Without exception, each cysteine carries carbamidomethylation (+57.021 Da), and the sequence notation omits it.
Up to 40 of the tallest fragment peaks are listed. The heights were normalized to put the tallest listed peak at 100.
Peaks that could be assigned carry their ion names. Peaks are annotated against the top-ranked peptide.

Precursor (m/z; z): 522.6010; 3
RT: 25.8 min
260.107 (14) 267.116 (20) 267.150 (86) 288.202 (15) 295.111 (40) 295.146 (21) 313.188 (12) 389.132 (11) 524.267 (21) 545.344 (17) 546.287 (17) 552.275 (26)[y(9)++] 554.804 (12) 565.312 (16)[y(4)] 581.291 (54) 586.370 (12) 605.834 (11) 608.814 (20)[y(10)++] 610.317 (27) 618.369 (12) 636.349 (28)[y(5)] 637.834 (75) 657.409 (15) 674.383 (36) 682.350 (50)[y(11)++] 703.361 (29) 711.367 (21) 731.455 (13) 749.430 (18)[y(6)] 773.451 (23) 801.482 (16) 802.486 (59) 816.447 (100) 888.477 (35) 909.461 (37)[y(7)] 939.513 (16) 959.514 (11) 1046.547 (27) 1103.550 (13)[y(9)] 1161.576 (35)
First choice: TTFLGHCIANIYR [confident]
PTMs: only the fixed ones; Elemental formula: C70H108N20O19S; Calculated mass: 1564.7820 Da; Precursor mass error: -0.5 ppm; Bonds covered: 7 of 12; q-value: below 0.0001; Organism: Myxococcus xanthus; Neutral mass: 1564.781 Da; Residues the ladder does not order: G5-H6, N10-R13

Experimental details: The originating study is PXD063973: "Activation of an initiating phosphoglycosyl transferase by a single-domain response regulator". The sample was prepared from Myxococcus xanthus DK 1622. Experimental condition: strain: DK1622 background; material: cells. Digested with trypsin. The mass spectrometer used was Orbitrap Exploris 480, with HCD as the fragmentation method.